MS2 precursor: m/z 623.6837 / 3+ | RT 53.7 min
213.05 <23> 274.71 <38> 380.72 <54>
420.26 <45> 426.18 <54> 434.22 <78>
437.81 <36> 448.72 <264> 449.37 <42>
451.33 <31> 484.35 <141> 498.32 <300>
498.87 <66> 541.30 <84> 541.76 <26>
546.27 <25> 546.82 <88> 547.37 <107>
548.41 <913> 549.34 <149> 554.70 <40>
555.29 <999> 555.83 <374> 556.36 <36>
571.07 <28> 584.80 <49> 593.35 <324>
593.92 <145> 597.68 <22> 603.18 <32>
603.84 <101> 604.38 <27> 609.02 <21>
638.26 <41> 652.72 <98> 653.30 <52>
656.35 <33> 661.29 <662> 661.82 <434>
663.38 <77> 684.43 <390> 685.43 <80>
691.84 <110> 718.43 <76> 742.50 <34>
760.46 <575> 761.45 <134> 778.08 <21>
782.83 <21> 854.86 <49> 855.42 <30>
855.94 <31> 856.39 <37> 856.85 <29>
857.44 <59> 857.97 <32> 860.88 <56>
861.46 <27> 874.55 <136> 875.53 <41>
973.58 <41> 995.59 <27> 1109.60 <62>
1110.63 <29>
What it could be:
1) [TMTpro]-ELHPDVNPDPK[TMTpro] (confident)
Modifications: a TMTpro tag on the N-terminus and a TMTpro tag on K11; Elemental formula: C71[13C]14H135N17[15N]4O25; Calculated mass: 1868.0289 Da; Mass error: +0.2 ppm; Matched intensity: 69%; Protein match: Chaperone protein DnaJ (dnaJ, A0ABY3WR11); Order taken from the database: P4-D5
Fragment assignments: 380.72 [y4^2+], 437.81 [y5^2+], 448.72 [b5^2+], 451.33 [y1], 498.32 [b6^2+], 547.37 [b2], 548.41 [y2], 549.34 [y2 isotope], 555.29 [b7^2+], 593.35 [y8^2+], 603.84 [b8^2+], 656.35 [a3], 661.29 [b9^2+], 663.38 [y3], 684.43 [b3], 685.43 [b3 isotope], 718.43 [y10^2+], 742.50 [y4-H2O], 760.46 [y4], 761.45 [y4 isotope], 857.44 [y5-NH3], 874.55 [y5], 875.53 [y5 isotope], 973.58 [y6], 995.59 [b6], 1109.60 [b7], 1110.63 [b7 isotope]

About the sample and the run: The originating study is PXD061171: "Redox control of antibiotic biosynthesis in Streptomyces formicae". In terms of species, the sample is from Streptomyces formicae. The proteins were cleaved with trypsin. Recorded with CID fragmentation (instrument: Orbitrap Eclipse). Fragments were measured at unit resolution, so match them within 0.5 m/z.